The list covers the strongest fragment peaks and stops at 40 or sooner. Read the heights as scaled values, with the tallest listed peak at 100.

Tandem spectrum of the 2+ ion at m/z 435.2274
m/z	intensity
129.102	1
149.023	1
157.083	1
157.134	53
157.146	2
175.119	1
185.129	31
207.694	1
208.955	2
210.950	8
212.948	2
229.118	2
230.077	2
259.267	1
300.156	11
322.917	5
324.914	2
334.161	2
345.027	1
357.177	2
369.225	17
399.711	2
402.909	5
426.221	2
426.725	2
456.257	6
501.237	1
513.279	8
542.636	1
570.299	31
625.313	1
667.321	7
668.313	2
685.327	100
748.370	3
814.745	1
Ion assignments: 175.119 (y1); 369.225 (y3); 456.257 (y4); 513.279 (y5); 570.299 (y6); 685.327 (y7); 399.711 (y8++); 185.129 (b2); 300.156 (b3); 357.177 (b4); 667.321 (y7-H2O); 334.161 (y7-H2O++); 157.134 (a2); 426.221 (parent-H2O++); 229.118 (int LD); 230.077 (int DGG)
Best hit: ALDGGSPPR
Confidence: confident, 99%
Calculated monoisotopic mass: 868.4403 Da
Bond coverage: 7 of 8
Precursor neutral mass: 868.440 Da

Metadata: The sample derives from Homo sapiens. MS2 fragmentation method: HCD.